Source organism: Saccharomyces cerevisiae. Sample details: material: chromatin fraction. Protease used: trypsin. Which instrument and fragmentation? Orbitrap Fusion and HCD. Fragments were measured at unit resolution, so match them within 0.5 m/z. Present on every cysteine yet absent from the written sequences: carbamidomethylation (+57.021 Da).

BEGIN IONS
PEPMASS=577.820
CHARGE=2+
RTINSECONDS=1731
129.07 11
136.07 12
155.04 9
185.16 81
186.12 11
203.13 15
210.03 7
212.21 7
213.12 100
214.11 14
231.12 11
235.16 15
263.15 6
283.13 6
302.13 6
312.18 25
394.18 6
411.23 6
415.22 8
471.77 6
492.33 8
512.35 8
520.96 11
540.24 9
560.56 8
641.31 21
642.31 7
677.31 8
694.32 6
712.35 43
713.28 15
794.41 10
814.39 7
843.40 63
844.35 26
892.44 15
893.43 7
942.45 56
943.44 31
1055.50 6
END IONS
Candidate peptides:
- VLVMATEQQK(+8.01): 0.99
Modified residues: a heavy SILAC label on K10
Molecular formula: C43[13C]6H87N11[15N]2O16S
Calculated mass: 1153.6256 Da
Share of listed intensity explained: 73%
Bonds covered: 9 of 9
Protein match: T-complex protein 1 subunit theta (CCT8, P47079)
Protein's organism: Saccharomyces cerevisiae
Stretches of unproven order: none
Peak labels: 213.12 -> b2, 185.16 -> a2, 843.40 -> y7, 942.45 -> y8, 712.35 -> y6, 943.44 -> y8+i, 844.35 -> y7+i, 312.18 -> b3, 641.31 -> y5, 713.28 -> y6+i, 155.04 -> y1, 540.24 -> y4, 415.22 -> a4, 642.31 -> y5+i, 471.77 -> y8²⁺, 1055.50 -> y9, 411.23 -> y3, 283.13 -> y2, 694.32 -> y6-H2O, 394.18 -> y3-NH3